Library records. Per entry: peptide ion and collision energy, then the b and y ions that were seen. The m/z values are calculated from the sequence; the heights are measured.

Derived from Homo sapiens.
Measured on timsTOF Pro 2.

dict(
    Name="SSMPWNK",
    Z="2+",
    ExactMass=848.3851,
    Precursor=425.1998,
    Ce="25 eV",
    masses=np.array([261.156, 403.165, 447.235, 544.288, 675.328, 703.287, 762.360]),
    heights=np.array([0.888, 0.388, 0.561, 1.000, 0.653, 0.377, 0.418]),
    label=["y2", "b4", "y3", "y4", "y5", "b6", "y6"]
)

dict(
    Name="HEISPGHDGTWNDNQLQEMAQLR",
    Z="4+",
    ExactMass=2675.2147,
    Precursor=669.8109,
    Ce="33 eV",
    masses=np.array([267.109, 288.203, 380.193, 416.262, 467.225, 487.299, 516.231, 609.270, 618.339, 621.299, 666.292, 673.330, 723.805, 747.382, 758.358, 780.827, 844.856, 873.385, 875.440, 988.524]),
    heights=np.array([0.489, 0.557, 0.159, 0.273, 0.239, 1.000, 0.761, 0.455, 0.705, 0.386, 0.568, 0.398, 0.580, 0.511, 0.284, 0.625, 0.114, 0.114, 0.852, 0.125]),
    label=["b2", "y2", "b3", "y3", "b4", "y4", "b10(2+)", "b11(2+)", "y5", "b6", "b12(2+)", "y11(2+)", "b13(2+)", "y6", "b7", "b14(2+)", "b15(2+)", "b8", "y7", "y8"]
)

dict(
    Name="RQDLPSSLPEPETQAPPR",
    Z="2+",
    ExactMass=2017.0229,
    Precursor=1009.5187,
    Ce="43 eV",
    masses=np.array([369.224, 513.278, 669.368, 784.395, 895.463]),
    heights=np.array([1.000, 0.688, 0.688, 0.750, 0.312]),
    label=["y3", "b4", "y6", "b7", "y8"]
)

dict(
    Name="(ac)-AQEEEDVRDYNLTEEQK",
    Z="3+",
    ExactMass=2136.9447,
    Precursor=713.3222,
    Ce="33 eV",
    masses=np.array([242.114, 371.156, 404.214, 500.199, 512.751, 533.257, 557.736, 629.241, 634.304, 648.315, 696.289, 697.849, 747.388, 752.831, 755.363, 819.884, 861.431, 884.405, 948.927, 996.427, 1114.465]),
    heights=np.array([0.549, 0.141, 0.648, 0.803, 0.747, 0.465, 0.761, 0.338, 0.873, 0.141, 0.690, 0.747, 0.774, 0.774, 0.761, 0.718, 0.352, 0.887, 1.000, 0.563, 0.282]),
    label=["b2", "b3", "y3", "b4", "y8(2+)", "y4", "b9(2+)", "b5", "y5", "y10(2+)", "b11(2+)", "y11(2+)", "y6", "b12(2+)", "y12(2+)", "y13(2+)", "y7", "y14(2+)", "y15(2+)", "b16(2+)", "b9"]
)

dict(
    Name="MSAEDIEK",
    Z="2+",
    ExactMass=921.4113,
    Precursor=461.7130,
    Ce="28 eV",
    masses=np.array([219.080, 276.155, 290.117, 389.239, 504.266, 633.309, 647.271, 704.346, 791.378]),
    heights=np.array([0.167, 0.079, 0.175, 0.324, 0.269, 0.290, 0.035, 0.523, 1.000]),
    label=["b2", "y2", "b3", "y3", "y4", "y5", "b6", "y6", "y7"]
)

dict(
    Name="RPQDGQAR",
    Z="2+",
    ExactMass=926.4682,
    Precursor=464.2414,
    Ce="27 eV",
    masses=np.array([246.156, 254.161, 382.220, 431.236, 497.247, 546.263, 554.268, 674.322, 682.327, 753.364, 771.374]),
    heights=np.array([0.301, 0.540, 0.186, 1.000, 0.965, 0.398, 0.354, 0.283, 0.248, 0.292, 0.363]),
    label=["y2", "b2", "b3", "y4", "b4", "y5", "b5", "y6", "b6", "b7", "y7"]
)

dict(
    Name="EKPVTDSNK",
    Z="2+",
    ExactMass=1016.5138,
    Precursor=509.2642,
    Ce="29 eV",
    masses=np.array([258.145, 348.188, 463.215, 564.262, 663.331, 760.384]),
    heights=np.array([0.506, 1.000, 0.481, 0.342, 0.354, 0.848]),
    label=["b2", "y3", "y4", "y5", "y6", "y7"]
)

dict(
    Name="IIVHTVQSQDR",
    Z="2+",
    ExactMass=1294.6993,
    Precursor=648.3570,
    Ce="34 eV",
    masses=np.array([227.175, 463.303, 505.237, 564.350, 633.295, 663.419, 732.363, 833.411, 970.470, 1069.538]),
    heights=np.array([0.417, 0.700, 0.717, 0.167, 0.483, 0.350, 0.467, 1.000, 0.733, 0.167]),
    label=["b2", "b4", "y4", "b5", "y5", "b6", "y6", "y7", "y8", "y9"]
)

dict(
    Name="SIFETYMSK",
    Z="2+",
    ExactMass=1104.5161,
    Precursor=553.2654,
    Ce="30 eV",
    masses=np.array([234.145, 365.185, 528.249, 578.282, 629.296, 741.345, 758.339, 905.407]),
    heights=np.array([0.802, 0.360, 0.151, 0.256, 1.000, 0.419, 0.500, 0.453]),
    label=["y2", "y3", "y4", "b5", "y5", "b6", "y6", "y7"]
)

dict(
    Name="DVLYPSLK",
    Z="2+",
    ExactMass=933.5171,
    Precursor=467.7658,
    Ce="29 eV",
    masses=np.array([215.103, 260.197, 328.187, 347.229, 444.282, 588.303, 607.345, 720.429, 788.419]),
    heights=np.array([0.127, 0.186, 0.059, 0.261, 1.000, 0.066, 0.424, 0.485, 0.096]),
    label=["b2", "y2", "b3", "y3", "y4", "b5", "y5", "y6", "b7"]
)

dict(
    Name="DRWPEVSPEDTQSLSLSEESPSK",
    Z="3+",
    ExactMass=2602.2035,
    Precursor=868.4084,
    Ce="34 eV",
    masses=np.array([418.230, 435.709, 458.215, 484.235, 538.777, 547.272, 582.293, 676.315, 684.310, 763.347, 764.339, 783.378, 820.881, 864.397, 867.407, 870.410, 876.431, 910.923, 963.463, 964.455, 1028.977]),
    heights=np.array([0.244, 0.656, 0.378, 1.000, 0.533, 0.333, 0.400, 0.344, 0.256, 0.389, 0.111, 0.256, 0.711, 0.544, 0.111, 0.222, 0.244, 0.444, 0.222, 0.544, 0.611]),
    label=["y4", "b7(2+)", "b3", "b8(2+)", "y10(2+)", "y5", "y11(2+)", "y6", "b5", "y7", "b13(2+)", "b6", "b14(2+)", "b15(2+)", "y16(2+)", "b7", "y8", "y17(2+)", "y9", "b17(2+)", "b18(2+)"]
)

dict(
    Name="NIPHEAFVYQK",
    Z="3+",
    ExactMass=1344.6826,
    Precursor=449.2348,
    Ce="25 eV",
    masses=np.array([228.134, 275.171, 438.235, 511.259, 537.303, 559.785, 600.296, 616.327, 662.326, 684.372, 755.409]),
    heights=np.array([0.599, 0.288, 0.545, 0.508, 0.220, 1.000, 0.326, 0.394, 0.227, 0.167, 0.348]),
    label=["b2", "y2", "y3", "y8(2+)", "y4", "y9(2+)", "b10(2+)", "y10(2+)", "b6", "y5", "y6"]
)